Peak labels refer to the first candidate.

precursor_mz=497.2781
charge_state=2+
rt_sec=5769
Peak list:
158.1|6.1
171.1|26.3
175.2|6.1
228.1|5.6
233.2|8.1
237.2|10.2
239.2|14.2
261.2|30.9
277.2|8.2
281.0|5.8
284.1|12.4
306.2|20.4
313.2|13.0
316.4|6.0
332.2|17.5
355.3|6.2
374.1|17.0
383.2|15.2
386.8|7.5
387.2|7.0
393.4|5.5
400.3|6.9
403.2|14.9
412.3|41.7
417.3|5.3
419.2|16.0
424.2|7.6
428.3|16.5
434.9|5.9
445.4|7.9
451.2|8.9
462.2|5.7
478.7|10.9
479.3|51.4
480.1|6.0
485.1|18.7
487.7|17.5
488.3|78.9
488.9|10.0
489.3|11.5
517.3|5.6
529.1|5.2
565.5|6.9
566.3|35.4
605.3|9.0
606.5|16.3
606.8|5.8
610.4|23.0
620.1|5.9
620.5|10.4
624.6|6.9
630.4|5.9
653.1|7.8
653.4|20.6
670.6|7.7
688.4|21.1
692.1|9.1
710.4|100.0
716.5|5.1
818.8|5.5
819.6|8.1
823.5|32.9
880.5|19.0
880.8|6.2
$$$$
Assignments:
- 175.2: y1 +R
- 306.2: y2 +M
- 419.2: y3 +I
- 566.3: y4 +F
- 653.4: y5 +S
- 710.4: y6 +G
- 823.5: y7 +L
- 412.3: y7^2
- 880.5: y8 +G
- 171.1: b2 +LG
- 284.1: b3 +L
- 428.3: b5 +GS
- 688.4: b7 +FI
- 819.6: b8 +M
- 158.1: y1-17
- 313.2: a4
- 400.3: a5
- 488.3: parent-18^2
Top candidate: LGLGSFIMR, probability 0.99
Mods: none; Precursor mass error: -6.1 ppm; Explained intensity: 50%; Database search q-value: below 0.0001; Residues whose order the peaks leave open: none

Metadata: Organism(s): Prymnesium parvum. Sample conditions: strain: 12B1; material: lyophilized cell pellet; extract: tryptic peptides (urea/SDS lysate). Peptides were produced with trypsin as the protease. Setup: Orbitrap Fusion, CID. The fragment scans are low resolution (about ±0.5 m/z).